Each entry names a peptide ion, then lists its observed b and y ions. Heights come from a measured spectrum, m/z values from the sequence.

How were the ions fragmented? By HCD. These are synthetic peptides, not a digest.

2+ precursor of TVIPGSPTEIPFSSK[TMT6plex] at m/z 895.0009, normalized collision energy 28
201.123 ... 16 b2+
314.207 ... 5 b3+
376.276 ... 2 y1+
463.308 ... 2 y2+
550.340 ... 2 y3+
555.314 ... 3 b6+
617.848 ... 7 y9++
652.366 ... 3 b7+
697.408 ... 2 y4+
738.401 ... 100 y12++
794.461 ... 70 y5+
794.943 ... 23 y13++
907.545 ... 7 y6+
995.541 ... 3 b10+
1036.588 ... 2 y7+
1234.688 ... 17 y9+
1321.720 ... 1 y10+
1378.742 ... 3 y11+
1475.794 ... 15 y12+

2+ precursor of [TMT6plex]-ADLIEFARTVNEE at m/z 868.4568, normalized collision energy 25
277.103 ... 2 y2+
301.207 ... 19 b1+
391.146 ... 10 y3+
416.234 ... 100 b2+
529.318 ... 22 b3+
573.329 ... 21 b8++
591.262 ... 3 y5+
623.853 ... 10 b9++
642.402 ... 25 b4+
673.388 ... 14 b10++
730.409 ... 19 b11++
747.363 ... 8 y6+
771.445 ... 32 b5+
794.930 ... 91 b12++
818.400 ... 8 y7+
918.513 ... 8 b6+
965.469 ... 20 y8+
989.551 ... 5 b7+
1094.511 ... 12 y9+
1207.595 ... 7 y10+
1320.679 ... 24 y11+
1345.768 ... 2 b10+
1435.706 ... 3 y12+

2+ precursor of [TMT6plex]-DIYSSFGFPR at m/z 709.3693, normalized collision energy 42
175.119 ... 25 y1+
272.172 ... 30 y2+
345.197 ... 100 b1+
419.240 ... 4 y3+
458.281 ... 41 b2+
476.262 ... 10 y4+
621.345 ... 28 b3+
623.330 ... 7 y5+
708.377 ... 24 b4+
710.362 ... 8 y6+
795.409 ... 33 b5+
797.394 ... 13 y7+
942.477 ... 11 b6+
960.457 ... 16 y8+
999.498 ... 28 b7+
1073.542 ... 31 y9+
1146.567 ... 3 b8+

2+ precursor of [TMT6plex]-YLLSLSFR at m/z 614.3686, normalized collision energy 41
175.119 ... 100 y1+
322.187 ... 14 y2+
393.234 ... 82 b1+
409.219 ... 12 y3+
506.318 ... 83 b2+
522.303 ... 11 y4+
609.336 ... 22 y5+
619.402 ... 72 b3+
706.434 ... 96 b4+
722.420 ... 26 y6+
819.518 ... 23 b5+
835.504 ... 37 y7+
906.550 ... 21 b6+

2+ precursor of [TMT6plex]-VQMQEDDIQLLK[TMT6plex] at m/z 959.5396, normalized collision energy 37
329.239 ... 56 b1+
376.276 ... 100 y1+
457.297 ... 54 b2+
489.360 ... 37 y2+
588.338 ... 18 b3+
602.444 ... 25 y3+
716.396 ... 18 b4+
730.502 ... 18 y4+
843.586 ... 20 y5+
845.439 ... 10 b5+
958.613 ... 9 y6+
1073.640 ... 5 y7+
1075.493 ... 38 b7+
1188.577 ... 10 b8+
1202.683 ... 5 y8+
1316.635 ... 11 b9+
1330.742 ... 4 y9+
1429.719 ... 4 b10+
1461.782 ... 3 y10+
1542.803 ... 3 b11+

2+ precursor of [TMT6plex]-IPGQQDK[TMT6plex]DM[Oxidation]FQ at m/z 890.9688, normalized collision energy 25
343.254 ... 100 b1+
440.307 ... 1 b2+
441.180 ... 1 y3+
613.369 ... 3 b7++
625.387 ... 2 b4+
670.882 ... 33 b8++
719.845 ... 54 y10++
744.400 ... 6 b9++
753.446 ... 2 b5+
817.934 ... 16 b10++
868.473 ... 15 b6+
913.465 ... 11 y5+
1028.492 ... 2 y6+
1438.683 ... 32 y10+

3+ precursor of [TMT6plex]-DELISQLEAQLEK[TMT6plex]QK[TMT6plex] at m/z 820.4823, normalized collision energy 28
345.197 ... 43 b1+
376.276 ... 42 y1+
431.300 ... 100 y3++
474.240 ... 40 b2+
495.821 ... 25 y4++
504.334 ... 26 y2+
552.363 ... 33 y5++
587.324 ... 28 b3+
616.392 ... 29 y6++
651.911 ... 94 y7++
700.408 ... 61 b4+
716.432 ... 33 y8++
772.974 ... 33 y9++
787.440 ... 22 b5+
837.004 ... 18 y10++
861.592 ... 21 y3+
880.520 ... 82 y11++
915.498 ... 25 b6+
937.062 ... 29 y12++
978.556 ... 32 b13++
990.635 ... 29 y4+
993.604 ... 15 y13++
1028.583 ... 14 b7+
1042.586 ... 39 b14++
1058.125 ... 22 y14++
1157.625 ... 18 b8+

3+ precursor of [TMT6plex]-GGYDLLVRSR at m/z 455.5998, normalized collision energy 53
175.119 ... 100 y1+
209.630 ... 4 y3++
259.164 ... 6 y4++
262.151 ... 57 y2+
287.192 ... 41 b1+
315.706 ... 9 y5++
344.213 ... 99 b2+
372.248 ... 16 y6++
418.252 ... 2 y3+
429.761 ... 2 y7++
507.276 ... 34 b3+
517.320 ... 3 y4+
622.303 ... 93 b4+
630.405 ... 2 y5+
735.387 ... 3 b5+

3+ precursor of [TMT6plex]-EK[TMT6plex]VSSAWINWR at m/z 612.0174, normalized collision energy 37
175.119 ... 62 y1+
358.739 ... 24 b2++
361.198 ... 15 y2+
408.273 ... 25 b3++
451.789 ... 29 b4++
475.241 ... 17 y3+
495.305 ... 36 b5++
530.824 ... 92 b6++
588.325 ... 21 y4+
623.863 ... 100 b7++
680.405 ... 43 b8++
716.471 ... 4 b2+
737.427 ... 54 b9++
738.420 ... 48 y10++
774.405 ... 18 y5+
830.467 ... 27 b10++
845.442 ... 19 y6+
932.474 ... 22 y7+
1019.506 ... 40 y8+
1060.640 ... 14 b6+
1118.574 ... 17 y9+
1246.720 ... 8 b7+